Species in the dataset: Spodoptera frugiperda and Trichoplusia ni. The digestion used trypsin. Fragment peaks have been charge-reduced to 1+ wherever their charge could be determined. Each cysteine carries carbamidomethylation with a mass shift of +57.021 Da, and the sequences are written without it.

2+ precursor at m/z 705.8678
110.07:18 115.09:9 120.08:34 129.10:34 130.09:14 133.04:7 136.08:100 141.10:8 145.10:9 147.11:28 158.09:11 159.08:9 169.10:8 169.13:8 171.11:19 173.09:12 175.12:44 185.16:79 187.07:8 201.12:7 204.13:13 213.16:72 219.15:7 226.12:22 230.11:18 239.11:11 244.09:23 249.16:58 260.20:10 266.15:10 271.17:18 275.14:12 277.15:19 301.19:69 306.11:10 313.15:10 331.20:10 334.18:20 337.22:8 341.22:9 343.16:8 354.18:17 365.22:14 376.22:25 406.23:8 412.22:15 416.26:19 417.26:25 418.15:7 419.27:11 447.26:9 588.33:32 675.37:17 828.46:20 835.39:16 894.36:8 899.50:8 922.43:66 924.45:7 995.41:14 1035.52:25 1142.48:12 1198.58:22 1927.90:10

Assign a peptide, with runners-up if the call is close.
LVYISCSPSSAVK [0.99]

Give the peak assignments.
mz,ion
129.10,y1-H2O
130.09,y1-NH3
133.04,immonium C(cam)
136.08,immonium Y
147.11,y1
185.16,a2
213.16,b2
343.16,internal PSSA
376.22,b3
588.33,y6
675.37,y7
835.39,y8
922.43,y9
1035.52,y10
1198.58,y11

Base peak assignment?
The peak at m/z 136.08 is the ion immonium Y, which here means the immonium ion of tyrosine.

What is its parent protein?
tRNA (uracil(54)-C(5))-methyltransferase (LOC118281786, A0A9R0F194, Spodoptera frugiperda), residues 512 to 524; it is shared, with other genes numbering 2.